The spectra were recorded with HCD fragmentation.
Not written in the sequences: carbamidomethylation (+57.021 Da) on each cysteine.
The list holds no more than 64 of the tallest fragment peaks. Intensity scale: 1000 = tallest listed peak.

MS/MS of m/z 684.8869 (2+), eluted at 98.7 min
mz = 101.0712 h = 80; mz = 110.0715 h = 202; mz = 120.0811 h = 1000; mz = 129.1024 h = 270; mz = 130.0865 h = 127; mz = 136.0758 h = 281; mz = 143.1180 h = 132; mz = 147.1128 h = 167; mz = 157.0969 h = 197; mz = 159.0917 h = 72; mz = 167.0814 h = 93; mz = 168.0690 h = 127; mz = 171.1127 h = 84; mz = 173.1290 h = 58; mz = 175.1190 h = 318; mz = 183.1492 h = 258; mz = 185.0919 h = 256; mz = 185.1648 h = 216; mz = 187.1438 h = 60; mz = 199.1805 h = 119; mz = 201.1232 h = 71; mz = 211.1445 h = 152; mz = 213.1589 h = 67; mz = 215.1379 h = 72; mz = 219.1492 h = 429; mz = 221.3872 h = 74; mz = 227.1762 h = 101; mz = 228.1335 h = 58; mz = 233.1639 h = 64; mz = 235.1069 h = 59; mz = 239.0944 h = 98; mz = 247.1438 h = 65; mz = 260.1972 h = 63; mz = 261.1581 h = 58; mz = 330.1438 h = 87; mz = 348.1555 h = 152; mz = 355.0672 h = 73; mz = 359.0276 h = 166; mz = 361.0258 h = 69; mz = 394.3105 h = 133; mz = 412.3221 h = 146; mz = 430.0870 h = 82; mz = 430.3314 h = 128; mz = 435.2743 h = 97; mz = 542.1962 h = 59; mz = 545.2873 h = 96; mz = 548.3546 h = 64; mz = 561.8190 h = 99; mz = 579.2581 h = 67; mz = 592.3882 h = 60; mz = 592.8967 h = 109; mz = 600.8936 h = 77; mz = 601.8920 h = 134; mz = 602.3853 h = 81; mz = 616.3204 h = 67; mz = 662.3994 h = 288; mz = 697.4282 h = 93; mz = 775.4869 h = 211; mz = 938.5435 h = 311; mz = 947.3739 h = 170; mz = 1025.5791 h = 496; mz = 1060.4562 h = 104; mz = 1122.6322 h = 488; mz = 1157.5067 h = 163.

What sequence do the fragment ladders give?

Given a precursor m/z of 684.8869 and a charge of 2+, the neutral mass equals 1367.759 Da.

The y ions, taken from the C-terminus, build up from water plus a proton (19.018):
y1 175.1190: +156.1012 = R
y3 435.2743: +260.1553 = maybe F + L/I; order not shown
y4 548.3546: +113.0803 = L/I
y5 662.3994: +114.0448 = N
y6 775.4869: +113.0875 = L/I
y7 938.5435: +163.0566 = Y
y8 1025.5791: +87.0356 = S
y9 1122.6322: +97.0531 = P
Last y ion to MH+: 246.13 = maybe F + V; order not shown

Result: <gap 246.13>PSYLNL<gap 260.1553>R, incomplete where a mass is shown. I and L are not distinguished.

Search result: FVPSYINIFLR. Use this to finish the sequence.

FV accounts for the 246.13 gap (calc. 246.137).
FL accounts for the 260.1553 gap (calc. 260.152).
Total: 1367.760 Da calculated, 1367.759 Da from the precursor.

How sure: almost certain, 99%
Peaks accounted for:
120.0811,imm(F)
136.0758,imm(Y)
157.0969,int. PS-CO
167.0814,int. PS-H2O
175.1190,y1
185.0919,int. PS
219.1492,a2
228.1335,int. IN
233.1639,int. IF-CO
247.1438,b2
261.1581,int. IF
330.1438,int. PSY-H2O
348.1555,int. PSY
435.2743,y3
548.3546,y4
561.8190,y9++
662.3994,y5
775.4869,y6
938.5435,y7
1025.5791,y8
1122.6322,y9